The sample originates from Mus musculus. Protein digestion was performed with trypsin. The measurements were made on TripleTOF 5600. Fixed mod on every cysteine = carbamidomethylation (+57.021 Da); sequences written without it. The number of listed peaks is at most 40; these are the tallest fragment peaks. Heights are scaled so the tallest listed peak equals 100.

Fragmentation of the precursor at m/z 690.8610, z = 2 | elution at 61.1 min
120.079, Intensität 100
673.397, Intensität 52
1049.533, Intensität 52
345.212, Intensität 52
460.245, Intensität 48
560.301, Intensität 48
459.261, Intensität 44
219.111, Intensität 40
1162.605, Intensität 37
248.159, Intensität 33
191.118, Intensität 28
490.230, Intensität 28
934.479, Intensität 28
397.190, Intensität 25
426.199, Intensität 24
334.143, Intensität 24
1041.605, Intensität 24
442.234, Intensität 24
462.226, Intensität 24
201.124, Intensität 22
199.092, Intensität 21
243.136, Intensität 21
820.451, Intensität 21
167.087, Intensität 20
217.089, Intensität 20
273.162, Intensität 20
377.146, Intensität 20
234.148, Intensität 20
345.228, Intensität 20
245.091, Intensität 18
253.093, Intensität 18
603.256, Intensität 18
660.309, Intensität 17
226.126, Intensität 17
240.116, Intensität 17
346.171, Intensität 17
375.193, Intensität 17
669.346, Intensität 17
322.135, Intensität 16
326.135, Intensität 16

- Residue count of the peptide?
  Residues: 12.

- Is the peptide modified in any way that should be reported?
  Negative.

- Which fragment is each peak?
  y2 at 248.159 | y3 at 345.212 | y4 at 459.261 | y5 at 560.301 | y7 at 820.451 | y9 at 1049.533 | y10 at 1162.605 | b2 at 219.111 | y4-NH3 at 442.234 | a2 at 191.118 | int DNF at 377.146 | int IDNF at 490.230 | immonium F at 120.079

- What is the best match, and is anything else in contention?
  #1 FAIDNFLTNPTK, very high

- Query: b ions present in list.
  b2.

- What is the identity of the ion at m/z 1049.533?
  The peak at m/z 1049.533 is the ion y9, which here means the last 9 residues (DNFLTNPTK), charge 1+.

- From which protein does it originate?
  Dynein axonemal heavy chain 2 (Dnah2, P0C6F1), residues 3381 to 3392.